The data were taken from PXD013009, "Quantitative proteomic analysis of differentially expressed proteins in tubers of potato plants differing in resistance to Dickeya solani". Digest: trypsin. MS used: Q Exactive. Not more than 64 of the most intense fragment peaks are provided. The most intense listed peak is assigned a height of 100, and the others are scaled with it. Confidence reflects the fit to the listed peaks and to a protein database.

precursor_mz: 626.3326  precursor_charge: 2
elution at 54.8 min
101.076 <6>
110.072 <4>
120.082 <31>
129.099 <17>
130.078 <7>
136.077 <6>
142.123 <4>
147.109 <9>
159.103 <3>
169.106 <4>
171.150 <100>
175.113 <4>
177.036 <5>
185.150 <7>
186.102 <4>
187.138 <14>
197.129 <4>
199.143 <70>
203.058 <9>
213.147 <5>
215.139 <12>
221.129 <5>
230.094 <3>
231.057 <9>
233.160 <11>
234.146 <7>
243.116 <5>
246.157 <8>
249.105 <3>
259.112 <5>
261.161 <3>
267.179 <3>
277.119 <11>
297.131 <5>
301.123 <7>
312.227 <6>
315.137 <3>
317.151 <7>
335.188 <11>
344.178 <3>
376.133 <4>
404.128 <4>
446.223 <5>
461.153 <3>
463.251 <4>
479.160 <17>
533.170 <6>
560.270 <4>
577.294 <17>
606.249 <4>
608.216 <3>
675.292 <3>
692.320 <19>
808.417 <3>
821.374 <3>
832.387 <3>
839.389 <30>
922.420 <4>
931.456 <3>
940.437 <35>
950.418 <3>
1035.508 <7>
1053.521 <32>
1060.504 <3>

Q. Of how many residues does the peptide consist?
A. Length: 11 residues.

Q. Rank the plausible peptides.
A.
1. VVLTFDNQTSK, 0.99

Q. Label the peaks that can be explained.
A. 234.146 is y2 | 463.251 is y4 | 577.294 is y5 | 692.320 is y6 | 839.389 is y7 | 940.437 is y8 | 1053.521 is y9 | 199.143 is b2 | 312.227 is b3 | 446.223 is y4-NH3 | 560.270 is y5-NH3 | 675.292 is y6-NH3 | 821.374 is y7-H2O | 922.420 is y8-H2O | 1035.508 is y9-H2O | 171.150 is a2 | 197.129 is int. LT-H2O | 215.139 is int. LT | 120.082 is immonium F